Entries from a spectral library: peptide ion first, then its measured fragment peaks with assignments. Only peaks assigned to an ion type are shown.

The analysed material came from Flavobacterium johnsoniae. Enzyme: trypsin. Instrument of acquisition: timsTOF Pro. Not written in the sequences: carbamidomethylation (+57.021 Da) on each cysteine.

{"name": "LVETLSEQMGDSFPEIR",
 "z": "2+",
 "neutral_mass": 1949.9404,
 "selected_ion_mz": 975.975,
 "mzs": [425.240,443.255,476.187,514.299,556.325,661.376,748.399,754.384,860.894,863.433,869.919,920.450,1051.507,1179.557,1203.552,1419.653,1950.957],
 "intensities": [5,13,6,36,8,11,15,4,5,4,10,18,5,6,4,6,100],
 "ann": ["b(4)-H2O+","b(4)+","internal SEQM","y(4)+","b(5)+","y(5)+","y(6)+","b(7)-H2O+","y(15)-H2O++","y(7)+","y(15)++","y(8)+","y(9)+","y(10)+","b(11)+","b(13)-H2O+","parent+"]}
Certainty: 99%

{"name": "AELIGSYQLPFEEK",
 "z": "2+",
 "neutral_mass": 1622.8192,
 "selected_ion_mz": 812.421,
 "mzs": [201.086,286.176,314.171,399.262,405.201,427.255,484.276,503.211,553.300,562.277,571.312,631.320,646.830,649.321,716.362,734.369,762.407,844.419,862.433,890.460,958.498,975.514,1053.531,1072.552,1140.555,1179.583,1197.576,1310.653,1405.723,1423.751],
 "intensities": [6,3,43,6,7,16,7,6,11,3,7,3,5,100,10,8,28,4,4,29,4,18,20,3,27,5,91,48,6,23],
 "ann": ["b(2)+","a(3)+","b(3)+","a(4)+","y(3)+","b(4)+","b(5)+","internal PFEE","b(6)-H2O+","y(9)-NH3++","b(6)+","y(5)-H2O+","y(11)-H2O++","y(5)+","b(7)-H2O+","b(7)+","y(6)+","b(8)-H2O+","b(8)+","y(7)+","b(9)-NH3+","b(9)+","y(8)+","b(10)+","y(9)+","y(10)-H2O+","y(10)+","y(11)+","y(12)-H2O+","y(12)+"]}
Certainty: 99%